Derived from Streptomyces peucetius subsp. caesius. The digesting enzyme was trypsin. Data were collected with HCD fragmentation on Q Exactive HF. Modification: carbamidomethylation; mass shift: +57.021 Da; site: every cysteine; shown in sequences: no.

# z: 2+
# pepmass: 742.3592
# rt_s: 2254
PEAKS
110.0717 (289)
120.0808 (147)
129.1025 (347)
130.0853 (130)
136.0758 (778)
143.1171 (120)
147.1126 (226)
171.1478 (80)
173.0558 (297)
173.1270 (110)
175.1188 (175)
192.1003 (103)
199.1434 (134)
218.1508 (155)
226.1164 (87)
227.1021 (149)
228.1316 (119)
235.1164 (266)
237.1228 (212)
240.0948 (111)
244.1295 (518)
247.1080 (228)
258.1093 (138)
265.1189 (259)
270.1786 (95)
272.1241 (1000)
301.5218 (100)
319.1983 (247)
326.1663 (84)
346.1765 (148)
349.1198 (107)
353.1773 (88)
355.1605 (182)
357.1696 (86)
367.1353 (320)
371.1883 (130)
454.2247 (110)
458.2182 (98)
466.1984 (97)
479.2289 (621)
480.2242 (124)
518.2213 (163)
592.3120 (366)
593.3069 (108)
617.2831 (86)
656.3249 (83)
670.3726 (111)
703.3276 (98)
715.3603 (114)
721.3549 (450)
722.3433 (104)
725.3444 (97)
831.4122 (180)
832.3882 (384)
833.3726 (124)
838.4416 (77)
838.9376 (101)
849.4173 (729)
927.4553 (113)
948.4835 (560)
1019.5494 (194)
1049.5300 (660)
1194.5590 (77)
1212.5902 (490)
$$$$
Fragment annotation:
ion	m/z
y1-H2O	129.10
y1-NH3	130.09
Y immonium	136.08
y1	147.11
b2	173.06
y2	218.15
int YT-CO	237.12
a3	244.13
int YT-H2O	247.11
int QE	258.11
int YT	265.12
b3	272.12
y3	319.20
y4	479.23
b5-H2O	518.22
y5	592.31
y6	721.35
y7-NH3	832.39
y7	849.42
y8	948.48
y9	1049.53
y10	1212.59
Proposed sequence: DGVYTVQEICTAK (99%)
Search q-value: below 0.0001